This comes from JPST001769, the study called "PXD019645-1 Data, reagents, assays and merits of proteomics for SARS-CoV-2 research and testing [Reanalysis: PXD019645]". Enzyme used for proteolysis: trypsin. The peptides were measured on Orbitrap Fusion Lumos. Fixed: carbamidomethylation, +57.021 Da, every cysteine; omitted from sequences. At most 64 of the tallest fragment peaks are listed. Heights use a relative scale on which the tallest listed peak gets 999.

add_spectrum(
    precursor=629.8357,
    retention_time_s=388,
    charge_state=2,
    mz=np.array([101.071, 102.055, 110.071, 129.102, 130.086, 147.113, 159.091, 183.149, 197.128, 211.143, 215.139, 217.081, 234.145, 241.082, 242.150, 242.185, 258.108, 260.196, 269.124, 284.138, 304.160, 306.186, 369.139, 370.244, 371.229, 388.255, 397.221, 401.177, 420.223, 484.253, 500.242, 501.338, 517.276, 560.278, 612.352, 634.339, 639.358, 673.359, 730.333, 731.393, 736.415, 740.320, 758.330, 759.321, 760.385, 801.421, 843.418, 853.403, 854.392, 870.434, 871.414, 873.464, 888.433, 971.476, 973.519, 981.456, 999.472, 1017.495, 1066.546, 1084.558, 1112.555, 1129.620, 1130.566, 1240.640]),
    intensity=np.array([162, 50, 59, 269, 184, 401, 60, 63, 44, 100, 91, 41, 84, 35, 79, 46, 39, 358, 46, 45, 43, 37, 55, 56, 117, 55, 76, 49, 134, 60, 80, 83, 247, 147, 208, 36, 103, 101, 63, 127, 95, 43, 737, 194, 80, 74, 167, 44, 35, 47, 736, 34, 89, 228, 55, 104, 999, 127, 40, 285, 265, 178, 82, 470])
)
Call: ERDVEELQLK (99%)
Formula: C53H91N15O20
Monoisotopic mass: 1257.6565 Da
Bonds covered: 8 of 9
Precursor neutral mass: 1257.657 Da
Order not fixed by the main ion series: none
Ion assignments:
999.472 b8
758.330 b6
871.414 b7
147.113 y1
260.196 y2
1084.558 a9
129.102 y1-H2O
1112.555 b9
971.476 a8
130.086 y1-NH3
1129.620 y9
843.418 a7
101.071 Q immonium
371.229 y3-NH3
981.456 b8-H2O
501.338 y4
500.242 b4
242.150 LQ internal
730.333 a6
370.244 y3-H2O
973.519 y8
388.255 y3
102.055 a1
401.177 b3
242.185 y2-H2O
269.124 b2-NH3
853.403 b7-H2O
740.320 b6-H2O
854.392 b7-NH3